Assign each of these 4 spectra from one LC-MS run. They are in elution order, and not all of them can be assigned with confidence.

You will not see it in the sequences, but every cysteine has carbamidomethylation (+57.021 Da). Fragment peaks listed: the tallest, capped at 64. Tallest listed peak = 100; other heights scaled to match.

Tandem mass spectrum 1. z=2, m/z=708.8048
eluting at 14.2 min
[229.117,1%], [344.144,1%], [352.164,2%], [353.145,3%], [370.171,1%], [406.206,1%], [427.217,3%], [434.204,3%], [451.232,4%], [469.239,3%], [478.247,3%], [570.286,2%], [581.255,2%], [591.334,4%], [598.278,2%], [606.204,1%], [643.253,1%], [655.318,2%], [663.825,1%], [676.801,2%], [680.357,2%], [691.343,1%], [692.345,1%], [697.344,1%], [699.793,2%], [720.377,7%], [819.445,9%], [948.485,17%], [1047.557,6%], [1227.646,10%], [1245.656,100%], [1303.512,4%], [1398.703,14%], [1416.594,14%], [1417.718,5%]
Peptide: IDDM[Oxidation]DELM[Oxidation]AGFK - fairly high, 90%
Formula: C59H93N13O23S2
Share of listed intensity explained: 12%
Bond coverage: 4 of 11
Measured neutral mass: 1415.595 Da
Identified fragments: 229.12 (b2), 344.14 (b3), 406.21 (y7²⁺), 606.20 (b5), 643.25 (y11-H2O²⁺), 676.80 (parent-CH4SO²⁺), 699.79 (parent-H2O²⁺), 1303.51 (y11), 1416.59 (parent)

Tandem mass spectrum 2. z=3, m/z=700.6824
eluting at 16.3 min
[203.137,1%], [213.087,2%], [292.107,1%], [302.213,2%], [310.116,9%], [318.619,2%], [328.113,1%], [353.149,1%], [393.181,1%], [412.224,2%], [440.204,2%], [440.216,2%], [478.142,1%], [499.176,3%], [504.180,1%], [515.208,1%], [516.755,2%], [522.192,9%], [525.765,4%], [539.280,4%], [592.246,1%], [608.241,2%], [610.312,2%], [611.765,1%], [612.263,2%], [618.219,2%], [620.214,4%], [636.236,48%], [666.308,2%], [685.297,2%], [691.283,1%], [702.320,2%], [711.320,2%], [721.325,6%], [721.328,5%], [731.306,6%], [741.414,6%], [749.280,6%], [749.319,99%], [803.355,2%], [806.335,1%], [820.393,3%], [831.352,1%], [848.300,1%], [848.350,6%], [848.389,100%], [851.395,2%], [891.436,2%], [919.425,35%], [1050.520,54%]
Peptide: none found
Measured neutral mass: 2099.025 Da

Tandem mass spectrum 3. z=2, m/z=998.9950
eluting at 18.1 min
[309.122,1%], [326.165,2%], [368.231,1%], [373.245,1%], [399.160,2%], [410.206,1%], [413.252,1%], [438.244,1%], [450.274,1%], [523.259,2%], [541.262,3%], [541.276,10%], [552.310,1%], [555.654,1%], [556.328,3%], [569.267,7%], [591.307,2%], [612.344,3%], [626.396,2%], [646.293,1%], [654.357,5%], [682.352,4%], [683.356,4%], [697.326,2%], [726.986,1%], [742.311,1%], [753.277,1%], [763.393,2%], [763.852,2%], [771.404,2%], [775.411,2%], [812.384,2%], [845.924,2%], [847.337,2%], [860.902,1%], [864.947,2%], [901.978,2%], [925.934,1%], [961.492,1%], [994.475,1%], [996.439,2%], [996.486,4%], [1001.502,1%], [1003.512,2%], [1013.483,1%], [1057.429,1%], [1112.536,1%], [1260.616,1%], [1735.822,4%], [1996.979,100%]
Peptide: GPDWLLGEQPEYGTGHIK - fairly high, 90%
Formula: C91H133N23O28
Share of listed intensity explained: 69%
Bond coverage: 7 of 17
Measured neutral mass: 1995.975 Da
Identified fragments: 541.28 (a5), 569.27 (b5), 612.34 (y6), 654.36 (a6), 682.35 (b6), 771.40 (y14²⁺), 775.41 (y7), 925.93 (b17²⁺), 961.49 (y17-H2O²⁺), 996.49 (b9), 1001.50 (y9), 1112.54 (y10-NH3), 1996.98 (parent)

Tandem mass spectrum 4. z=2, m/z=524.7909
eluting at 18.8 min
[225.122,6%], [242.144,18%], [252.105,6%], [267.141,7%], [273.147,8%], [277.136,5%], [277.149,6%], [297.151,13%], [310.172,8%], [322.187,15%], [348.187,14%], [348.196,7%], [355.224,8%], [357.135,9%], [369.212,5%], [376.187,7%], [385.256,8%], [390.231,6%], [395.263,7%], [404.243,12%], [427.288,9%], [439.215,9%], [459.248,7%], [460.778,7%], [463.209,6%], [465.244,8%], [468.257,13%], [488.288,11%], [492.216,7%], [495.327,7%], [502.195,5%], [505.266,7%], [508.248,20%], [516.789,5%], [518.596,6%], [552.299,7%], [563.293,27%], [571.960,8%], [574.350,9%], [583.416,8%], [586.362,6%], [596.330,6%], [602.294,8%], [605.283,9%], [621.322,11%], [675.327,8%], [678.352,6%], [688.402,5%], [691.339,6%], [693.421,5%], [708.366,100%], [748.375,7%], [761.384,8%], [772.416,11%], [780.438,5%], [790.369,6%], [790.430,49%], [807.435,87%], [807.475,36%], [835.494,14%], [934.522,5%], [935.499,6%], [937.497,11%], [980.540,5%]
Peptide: LQVSLADFR - fairly high, 85% or something else - very low, 15%
Formula: C47H77N13O14
Share of listed intensity explained: 33%
Bond coverage: 5 of 8
Measured neutral mass: 1047.567 Da
Identified fragments: 225.12 (b2-NH3), 322.19 (y2), 459.25 (y8-H2O²⁺), 468.26 (y8²⁺), 508.25 (y4), 691.34 (y6-NH3), 708.37 (y6), 807.44 (y7), 935.50 (y8)

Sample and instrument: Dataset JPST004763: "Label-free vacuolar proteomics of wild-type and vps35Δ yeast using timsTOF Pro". Taxon: Saccharomyces cerevisiae. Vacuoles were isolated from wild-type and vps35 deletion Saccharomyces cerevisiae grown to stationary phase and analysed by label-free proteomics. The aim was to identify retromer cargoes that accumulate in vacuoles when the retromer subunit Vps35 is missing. Recorded for this sample: strain: BY4741; material: isolated vacuoles; genotype: wild type; time: stationary phase. Digestion protease: trypsin. Recorded on timsTOF Pro.